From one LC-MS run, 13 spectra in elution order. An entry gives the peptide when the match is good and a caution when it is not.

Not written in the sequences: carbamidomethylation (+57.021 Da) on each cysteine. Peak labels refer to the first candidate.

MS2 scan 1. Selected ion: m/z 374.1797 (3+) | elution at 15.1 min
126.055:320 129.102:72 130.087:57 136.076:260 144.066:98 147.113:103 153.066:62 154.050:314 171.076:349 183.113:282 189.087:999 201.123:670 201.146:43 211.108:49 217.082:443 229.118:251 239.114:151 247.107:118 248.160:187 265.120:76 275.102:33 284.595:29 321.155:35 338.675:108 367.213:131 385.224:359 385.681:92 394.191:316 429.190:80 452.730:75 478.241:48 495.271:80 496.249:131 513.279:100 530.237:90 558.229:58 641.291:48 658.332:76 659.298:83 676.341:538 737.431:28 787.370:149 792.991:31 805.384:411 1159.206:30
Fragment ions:
| m/z | ion |
|---|---|
| 147.113 | y1 +K |
| 248.160 | y2 +T |
| 385.224 | y3 +H |
| 513.279 | y4 +Q |
| 676.341 | y5 +Y |
| 338.675 | y5++ |
| 805.384 | y6 +E |
| 452.730 | y7++ +V |
| 217.082 | b2 +SE |
| 129.102 | y1-H2O |
| 130.087 | y1-NH3 |
| 367.213 | y3-H2O |
| 495.271 | y4-H2O |
| 496.249 | y4-NH3 |
| 658.332 | y5-H2O |
| 787.370 | y6-H2O |
| 394.191 | y6-H2O++ |
| 189.087 | a2 |
| 201.123 | internal EV-CO |
| 211.108 | internal EV-H2O |
| 229.118 | internal EV |
| 239.114 | internal HT |
| 429.190 | internal YQH |
| 530.237 | internal YQHT |
| 558.229 | internal EYQH |
| 136.076 | Y immonium |
First choice: SEVEYQHTK
P(correct): 99%
Formula: C48H73N13O18
From protein: Peptidase S9 prolyl oligopeptidase catalytic domain-containing protein (RvY_16313-1, A0A1D1W5P4)
Protein's organism: Ramazzottius varieornatus

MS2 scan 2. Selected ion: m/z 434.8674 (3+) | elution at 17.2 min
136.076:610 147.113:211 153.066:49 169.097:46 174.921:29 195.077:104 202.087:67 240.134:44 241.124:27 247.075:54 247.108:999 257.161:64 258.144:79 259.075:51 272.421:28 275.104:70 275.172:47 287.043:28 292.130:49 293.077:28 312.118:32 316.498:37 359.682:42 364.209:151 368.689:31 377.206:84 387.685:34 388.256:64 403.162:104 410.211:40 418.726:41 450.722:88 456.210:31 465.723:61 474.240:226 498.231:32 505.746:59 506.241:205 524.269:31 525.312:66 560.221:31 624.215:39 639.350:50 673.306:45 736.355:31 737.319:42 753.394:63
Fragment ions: none
First choice: unassigned

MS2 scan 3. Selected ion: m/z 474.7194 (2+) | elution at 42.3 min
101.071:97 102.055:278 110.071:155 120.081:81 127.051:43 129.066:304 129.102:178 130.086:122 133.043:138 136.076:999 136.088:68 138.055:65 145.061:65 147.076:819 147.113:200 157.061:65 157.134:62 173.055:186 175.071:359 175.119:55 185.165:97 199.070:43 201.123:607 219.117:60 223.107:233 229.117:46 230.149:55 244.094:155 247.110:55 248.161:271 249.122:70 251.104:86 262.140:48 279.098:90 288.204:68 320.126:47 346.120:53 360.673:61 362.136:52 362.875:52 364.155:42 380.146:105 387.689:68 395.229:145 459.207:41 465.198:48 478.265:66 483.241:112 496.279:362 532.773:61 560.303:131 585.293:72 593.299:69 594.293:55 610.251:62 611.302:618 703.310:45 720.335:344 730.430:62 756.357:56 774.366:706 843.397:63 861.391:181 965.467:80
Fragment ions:
| m/z | ion |
|---|---|
| 147.113 | y1 +K |
| 248.161 | y2 +T |
| 395.229 | y3 +F |
| 496.279 | y4 +T |
| 611.302 | y5 +D |
| 774.366 | y6 +Y |
| 387.689 | y6++ |
| 861.391 | y7 +S |
| 175.071 | b2 +SS |
| 129.102 | y1-H2O |
| 130.086 | y1-NH3 |
| 230.149 | y2-H2O |
| 478.265 | y4-H2O |
| 593.299 | y5-H2O |
| 756.357 | y6-H2O |
| 843.397 | y7-H2O |
| 157.061 | b2-H2O |
| 320.126 | b3-H2O |
| 147.076 | a2 |
| 223.107 | internal SY-CO |
| 249.122 | internal TF |
| 251.104 | internal SY |
| 279.098 | internal YD |
| 362.136 | internal YDT-H2O |
| 380.146 | internal YDT |
| 465.198 | internal DTFT |
| 120.081 | F immonium |
| 136.076 | Y immonium |
First choice: SSYDTFTK
P(correct): 99%
Formula: C42H61N9O16

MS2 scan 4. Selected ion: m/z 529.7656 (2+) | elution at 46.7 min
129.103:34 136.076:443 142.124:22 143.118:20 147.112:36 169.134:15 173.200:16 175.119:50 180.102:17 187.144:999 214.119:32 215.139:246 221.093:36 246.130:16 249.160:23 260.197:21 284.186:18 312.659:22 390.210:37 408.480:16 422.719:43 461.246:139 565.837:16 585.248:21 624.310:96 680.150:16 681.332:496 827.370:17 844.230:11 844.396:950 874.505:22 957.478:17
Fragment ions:
| m/z | ion |
|---|---|
| 175.119 | y1 +R |
| 390.210 | y3 +NT |
| 461.246 | y4 +A |
| 624.310 | y5 +Y |
| 312.659 | y5++ |
| 681.332 | y6 +G |
| 844.396 | y7 +Y |
| 957.478 | y8 +L |
| 215.139 | b2 +TL |
| 827.370 | y7-NH3 |
| 187.144 | a2 |
| 221.093 | internal YG |
| 136.076 | Y immonium |
First choice: TLYGYANTR
P(correct): 98%
Formula: C47H71N13O15
From protein: Chitin-binding type-2 domain-containing protein (RvY_05937-1, A0A1D1UWU1)
Protein's organism: Ramazzottius varieornatus

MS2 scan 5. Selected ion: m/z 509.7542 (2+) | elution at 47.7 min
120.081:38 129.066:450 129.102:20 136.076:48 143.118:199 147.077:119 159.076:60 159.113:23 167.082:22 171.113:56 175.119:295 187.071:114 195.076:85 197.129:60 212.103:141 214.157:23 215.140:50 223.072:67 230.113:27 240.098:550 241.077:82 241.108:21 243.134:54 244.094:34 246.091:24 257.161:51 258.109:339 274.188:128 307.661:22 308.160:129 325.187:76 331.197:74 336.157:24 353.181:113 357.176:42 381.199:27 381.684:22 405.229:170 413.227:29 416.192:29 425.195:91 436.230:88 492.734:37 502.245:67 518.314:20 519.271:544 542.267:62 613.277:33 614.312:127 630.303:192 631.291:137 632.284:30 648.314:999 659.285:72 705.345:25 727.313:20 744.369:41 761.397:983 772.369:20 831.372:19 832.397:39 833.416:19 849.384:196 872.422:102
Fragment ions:
| m/z | ion |
|---|---|
| 175.119 | y1 +R |
| 274.188 | y2 +V |
| 405.229 | y3 +M |
| 519.271 | y4 +N |
| 648.314 | y5 +E |
| 761.397 | y6 +I |
| 381.199 | y6++ |
| 258.109 | b2 +EQ |
| 257.161 | y2-NH3 |
| 502.245 | y4-NH3 |
| 630.303 | y5-H2O |
| 631.291 | y5-NH3 |
| 744.369 | y6-NH3 |
| 872.422 | y7-NH3 |
| 436.230 | y7-H2O++ |
| 240.098 | b2-H2O |
| 353.181 | b3-H2O |
| 727.313 | b6-H2O |
| 230.113 | a2 |
| 215.140 | internal IE-CO |
| 243.134 | internal IE |
| 244.094 | internal EN |
| 246.091 | internal NM |
| 357.176 | internal IEN |
First choice: EQIENMVR
P(correct): 98%
Formula: C41H71N13O15S
From protein: HSP70-12 (RvY_12994-1, A0A1D1VNM2)
Protein's organism: Ramazzottius varieornatus

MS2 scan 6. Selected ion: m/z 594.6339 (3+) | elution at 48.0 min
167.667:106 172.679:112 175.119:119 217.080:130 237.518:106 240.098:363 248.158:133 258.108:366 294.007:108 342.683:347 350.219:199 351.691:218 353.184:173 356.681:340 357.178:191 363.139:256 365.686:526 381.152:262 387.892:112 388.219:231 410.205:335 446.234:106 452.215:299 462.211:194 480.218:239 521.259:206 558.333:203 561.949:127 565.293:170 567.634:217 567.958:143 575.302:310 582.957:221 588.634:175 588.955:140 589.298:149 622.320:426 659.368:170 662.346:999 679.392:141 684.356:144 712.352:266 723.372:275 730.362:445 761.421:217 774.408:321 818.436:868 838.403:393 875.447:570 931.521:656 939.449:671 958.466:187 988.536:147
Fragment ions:
| m/z | ion |
|---|---|
| 248.158 | y2 +TK |
| 452.215 | y4 +GM[Oxidation] |
| 565.293 | y5 +I |
| 622.320 | y6 +G |
| 723.372 | y7 +T |
| 838.403 | y8 +D |
| 939.449 | y9 +T |
| 381.152 | b3 +ENH |
| 480.218 | b4 +V |
| 730.362 | b6 +LH |
| 365.686 | b6++ |
| 388.219 | y4-CH4SO |
| 659.368 | y7-CH4SO |
| 353.184 | y7-H2O++ |
| 875.447 | y9-CH4SO |
| 363.139 | b3-H2O |
| 462.211 | b4-H2O |
| 575.302 | b5-H2O |
| 712.352 | b6-H2O |
| 356.681 | b6-H2O++ |
| 357.178 | b6-NH3++ |
| 521.259 | b9-H2O++ |
| 588.634 | precursor-H2O+++ |
| 588.955 | precursor-NH3+++ |
| 217.080 | internal TD |
| 350.219 | internal HVL |
First choice: ENHVLHITDTGIGM[Oxidation]TK
P(correct): 99%
Formula: C75H124N22O26S
From protein: HSP90-1 (RvY_05327-1, A0A1D1UUN8)
Protein's organism: Ramazzottius varieornatus

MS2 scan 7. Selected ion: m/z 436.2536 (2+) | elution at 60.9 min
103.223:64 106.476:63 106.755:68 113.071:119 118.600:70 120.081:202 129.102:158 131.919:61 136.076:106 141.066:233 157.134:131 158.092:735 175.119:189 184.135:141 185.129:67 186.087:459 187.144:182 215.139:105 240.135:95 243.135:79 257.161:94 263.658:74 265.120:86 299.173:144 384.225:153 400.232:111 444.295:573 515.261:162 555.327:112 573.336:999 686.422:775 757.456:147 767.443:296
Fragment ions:
| m/z | ion |
|---|---|
| 175.119 | y1 +R |
| 444.295 | y4 +GLV |
| 573.336 | y5 +E |
| 686.422 | y6 +L |
| 757.456 | y7 +A |
| 186.087 | b2 +NA |
| 299.173 | b3 +L |
| 257.161 | y2-NH3 |
| 555.327 | y5-H2O |
| 158.092 | a2 |
| 157.134 | internal AL-CO |
| 185.129 | internal AL |
| 215.139 | internal LE-CO |
| 243.135 | internal LE |
First choice: NALEGLVR
P(correct): 90%
Formula: C37H66N12O12
From protein: Uncharacterized protein (RvY_18990, A0A1D1W7S7)
Protein's organism: Ramazzottius varieornatus

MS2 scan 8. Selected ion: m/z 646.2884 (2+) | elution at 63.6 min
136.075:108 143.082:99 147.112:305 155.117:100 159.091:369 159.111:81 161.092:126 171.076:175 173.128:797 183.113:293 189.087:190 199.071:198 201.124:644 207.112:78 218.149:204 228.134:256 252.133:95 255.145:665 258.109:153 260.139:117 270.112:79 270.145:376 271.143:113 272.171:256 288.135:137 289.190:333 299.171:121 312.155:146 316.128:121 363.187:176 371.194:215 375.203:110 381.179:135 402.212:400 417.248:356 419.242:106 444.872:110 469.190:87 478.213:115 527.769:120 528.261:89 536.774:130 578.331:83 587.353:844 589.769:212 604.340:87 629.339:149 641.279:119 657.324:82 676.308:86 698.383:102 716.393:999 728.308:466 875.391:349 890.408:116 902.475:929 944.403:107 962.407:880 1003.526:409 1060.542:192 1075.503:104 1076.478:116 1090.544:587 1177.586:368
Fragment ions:
| m/z | ion |
|---|---|
| 147.112 | y1 +K |
| 363.187 | y3 +SE |
| 478.213 | y4 +D |
| 641.279 | y5 +Y |
| 728.308 | y6 +S |
| 962.407 | y8 +SF |
| 1075.503 | y9 +I |
| 944.403 | y8-H2O |
| 199.071 | b2-H2O |
| 312.155 | b3-H2O |
| 189.087 | a2 |
| 136.075 | Y immonium |
First choice: ESISFSYDSEK
P(correct): 99%
Formula: C56H82N12O23
From protein: SEA domain-containing protein (RvY_16130-1, A0A1D1W1V2)
Protein's organism: Ramazzottius varieornatus
Probably co-isolated: LSSTWEGIQAAK, 2+, precursor 645.84. Ions: b2 201.124, y2 218.149, y4 417.248, y6 587.353, y7 716.393, y8 902.475, y9 1003.526, y10 1090.544, y11 1177.586

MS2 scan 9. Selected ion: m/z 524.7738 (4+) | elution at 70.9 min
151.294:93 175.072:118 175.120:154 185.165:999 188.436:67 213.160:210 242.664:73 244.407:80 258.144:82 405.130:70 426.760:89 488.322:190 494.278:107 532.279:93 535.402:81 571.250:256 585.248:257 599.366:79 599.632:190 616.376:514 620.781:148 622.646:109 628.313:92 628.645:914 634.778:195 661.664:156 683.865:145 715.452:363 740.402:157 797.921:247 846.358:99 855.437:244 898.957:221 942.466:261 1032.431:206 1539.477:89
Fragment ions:
| m/z | ion |
|---|---|
| 175.120 | y1 +R |
| 488.322 | y4 +SLL |
| 616.376 | y5 +Q |
| 715.452 | y6 +V |
| 426.760 | y7++ +H |
| 683.865 | y12++ |
| 740.402 | y13++ +I |
| 797.921 | y14++ +D |
| 532.279 | y14+++ |
| 855.437 | y15++ +D |
| 898.957 | y16++ +S |
| 599.632 | y16+++ |
| 942.466 | y17++ +S |
| 628.645 | y17+++ |
| 661.664 | y18+++ +V |
| 213.160 | b2 +LV |
| 185.165 | a2 |
| 175.072 | internal SS |
| 405.130 | internal SSDD |
First choice: LVSSDDIGRDEGHVQSLLR
P(correct): 99%
Formula: C87H146N28O32
From protein: Spectrin beta chain (RvY_15494-1, A0A1D1VWP1)
Protein's organism: Ramazzottius varieornatus

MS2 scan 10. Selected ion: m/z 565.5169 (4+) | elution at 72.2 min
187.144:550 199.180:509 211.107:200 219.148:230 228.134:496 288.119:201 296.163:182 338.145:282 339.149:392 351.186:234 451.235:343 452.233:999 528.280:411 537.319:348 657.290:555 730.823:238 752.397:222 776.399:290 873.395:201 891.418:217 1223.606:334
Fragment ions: none
First choice: unidentified

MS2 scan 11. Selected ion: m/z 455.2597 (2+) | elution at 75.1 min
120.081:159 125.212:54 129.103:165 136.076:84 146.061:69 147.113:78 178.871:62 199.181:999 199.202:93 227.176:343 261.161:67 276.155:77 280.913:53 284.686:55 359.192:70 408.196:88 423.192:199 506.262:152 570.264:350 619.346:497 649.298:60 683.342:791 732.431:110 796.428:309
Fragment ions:
| m/z | ion |
|---|---|
| 147.113 | y1 +K |
| 276.155 | y2 +E |
| 423.192 | y3 +M[Oxidation] |
| 570.264 | y4 +F |
| 683.342 | y5 +L |
| 796.428 | y6 +L |
| 227.176 | b2 +LL |
| 129.103 | y1-H2O |
| 359.192 | y3-CH4SO |
| 506.262 | y4-CH4SO |
| 619.346 | y5-CH4SO |
| 732.431 | y6-CH4SO |
| 199.181 | a2 |
| 261.161 | internal LF |
| 408.196 | internal LFM[Oxidation] |
| 120.081 | F immonium |
First choice: LLLFM[Oxidation]EK
P(correct): 95%
Formula: C43H72N8O11S

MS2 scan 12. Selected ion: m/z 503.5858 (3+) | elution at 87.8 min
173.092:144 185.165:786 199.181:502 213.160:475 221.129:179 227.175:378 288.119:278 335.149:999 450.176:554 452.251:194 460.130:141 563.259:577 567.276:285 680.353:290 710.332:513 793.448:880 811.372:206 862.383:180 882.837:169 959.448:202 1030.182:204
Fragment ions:
| m/z | ion |
|---|---|
| 335.149 | y2 +CR |
| 450.176 | y3 +D |
| 563.259 | y4 +I |
| 710.332 | y5 +F |
| 811.372 | y6 +T |
| 227.175 | b2 +IL |
| 199.181 | a2 |
| 173.092 | internal TA |
| 288.119 | internal TAD |
First choice: ILTADPSTFIDCR
P(correct): 99%
Formula: C65H105N17O22S
From protein: SRCR domain-containing protein (RvY_05618-1, A0A1D1UVN0)
Protein's organism: Ramazzottius varieornatus

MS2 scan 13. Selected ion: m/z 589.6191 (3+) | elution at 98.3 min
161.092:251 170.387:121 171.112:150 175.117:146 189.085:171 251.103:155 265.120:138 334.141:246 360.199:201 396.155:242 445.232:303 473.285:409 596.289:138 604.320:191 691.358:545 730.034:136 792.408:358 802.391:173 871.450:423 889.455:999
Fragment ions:
| m/z | ion |
|---|---|
| 175.117 | y1 +R |
| 360.199 | y3 +QG |
| 473.285 | y4 +L |
| 604.320 | y5 +M |
| 691.358 | y6 +S |
| 792.408 | y7 +T |
| 889.455 | y8 +P |
| 445.232 | y8++ |
| 189.085 | b2 +ST |
| 871.450 | y8-H2O |
| 334.141 | b3-H2O |
| 161.092 | a2 |
| 251.103 | internal YS |
| 265.120 | internal TY |
First choice: STYYSYLPTSMLQGR
P(correct): 99%
Formula: C79H119N19O25S
From protein: SEA domain-containing protein (RvY_16129-2, A0A1D1VXD7)
Protein's organism: Ramazzottius varieornatus

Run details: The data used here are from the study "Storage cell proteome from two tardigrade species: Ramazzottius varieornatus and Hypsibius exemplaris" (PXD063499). The study covers Ramazzottius varieornatus and Hypsibius exemplaris. Experimental condition: material: storage cells; treatment: starved 48 h. Enzyme: trypsin. Measured on Orbitrap Exploris 480 (HCD).